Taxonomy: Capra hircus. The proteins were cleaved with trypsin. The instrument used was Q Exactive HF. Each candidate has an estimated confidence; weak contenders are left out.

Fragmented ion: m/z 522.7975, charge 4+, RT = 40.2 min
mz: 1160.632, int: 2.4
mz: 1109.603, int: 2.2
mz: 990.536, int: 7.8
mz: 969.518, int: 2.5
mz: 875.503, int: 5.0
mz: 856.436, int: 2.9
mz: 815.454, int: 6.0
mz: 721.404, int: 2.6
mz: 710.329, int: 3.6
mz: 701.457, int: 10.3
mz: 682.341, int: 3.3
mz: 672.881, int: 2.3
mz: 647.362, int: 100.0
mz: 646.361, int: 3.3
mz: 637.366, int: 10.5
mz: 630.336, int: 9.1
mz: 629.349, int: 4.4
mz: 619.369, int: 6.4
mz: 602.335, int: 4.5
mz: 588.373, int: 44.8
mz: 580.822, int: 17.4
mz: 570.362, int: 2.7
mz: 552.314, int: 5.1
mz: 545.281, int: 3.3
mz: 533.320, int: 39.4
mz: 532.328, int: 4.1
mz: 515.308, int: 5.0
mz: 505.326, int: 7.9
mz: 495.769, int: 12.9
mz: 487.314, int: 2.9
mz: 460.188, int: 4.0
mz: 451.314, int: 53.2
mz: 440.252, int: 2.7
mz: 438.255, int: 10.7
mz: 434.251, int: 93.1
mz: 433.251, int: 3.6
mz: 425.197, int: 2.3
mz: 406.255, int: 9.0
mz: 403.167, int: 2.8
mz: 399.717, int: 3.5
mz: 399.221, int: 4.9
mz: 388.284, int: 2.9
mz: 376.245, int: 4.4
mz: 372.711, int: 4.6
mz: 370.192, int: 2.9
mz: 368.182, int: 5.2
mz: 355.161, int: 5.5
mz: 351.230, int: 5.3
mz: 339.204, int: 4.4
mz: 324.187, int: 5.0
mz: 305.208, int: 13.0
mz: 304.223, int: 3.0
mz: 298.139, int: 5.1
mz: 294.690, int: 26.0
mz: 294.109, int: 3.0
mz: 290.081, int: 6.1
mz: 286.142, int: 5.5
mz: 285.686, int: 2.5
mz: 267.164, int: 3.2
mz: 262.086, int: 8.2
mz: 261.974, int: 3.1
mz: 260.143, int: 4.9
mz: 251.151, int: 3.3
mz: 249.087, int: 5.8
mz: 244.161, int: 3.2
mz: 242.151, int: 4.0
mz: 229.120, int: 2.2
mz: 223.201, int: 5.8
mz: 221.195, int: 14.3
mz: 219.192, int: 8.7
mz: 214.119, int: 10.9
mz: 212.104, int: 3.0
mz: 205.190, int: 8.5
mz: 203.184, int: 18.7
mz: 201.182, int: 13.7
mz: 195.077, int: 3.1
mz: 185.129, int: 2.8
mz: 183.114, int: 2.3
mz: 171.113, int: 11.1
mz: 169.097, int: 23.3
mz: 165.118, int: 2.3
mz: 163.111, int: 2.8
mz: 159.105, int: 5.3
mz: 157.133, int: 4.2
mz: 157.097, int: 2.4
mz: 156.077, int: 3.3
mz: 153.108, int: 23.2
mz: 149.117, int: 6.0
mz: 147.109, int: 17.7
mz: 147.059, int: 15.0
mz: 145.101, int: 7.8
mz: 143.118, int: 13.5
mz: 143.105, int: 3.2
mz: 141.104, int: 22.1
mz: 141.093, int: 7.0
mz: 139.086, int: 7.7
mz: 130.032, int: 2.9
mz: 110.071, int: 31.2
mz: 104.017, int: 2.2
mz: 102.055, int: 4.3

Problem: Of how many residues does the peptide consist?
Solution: It contains 13 residues.

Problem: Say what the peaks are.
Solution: b3 (647.362); b1 (434.251); y1 (451.314); y2 (588.373); b2 (533.320); H immonium (110.071); y2^2 (294.690); int. PA (169.097); y7^2 (580.822); int. LG-CO (143.118); whole tag (305.208); y5^2 (495.769); int. LG (171.113); int. VN (214.119); y4^2 (438.255); y8^2 (637.366); y3 (701.457); b3-NH3 (630.336); a1 (406.255); int. DC[+71.0371]-CO (262.086); a2 (505.326); y5 (990.536); a3 (619.369); int. DC[+71.0371] (290.081); b5 (815.454); y3^2 (351.230); y6^2 (552.314); b2-H2O (515.308); y4 (875.503); int. LGID (399.221); int. PALG (339.204); b3-H2O (629.349); E immonium (102.055); int. AL-CO (157.133); int. ALG (242.151); int. LH (251.151); int. NP (212.104); int. AL (185.129); y2-H2O (570.362); y10^2 (721.404); y7 (1160.632); int. C[+71.0371]LH (425.197); y9^2 (672.881)

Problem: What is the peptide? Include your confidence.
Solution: {"[+304.2054]-EVNPALGIDC[+71.0371]LHK[+304.2054]": 0.90}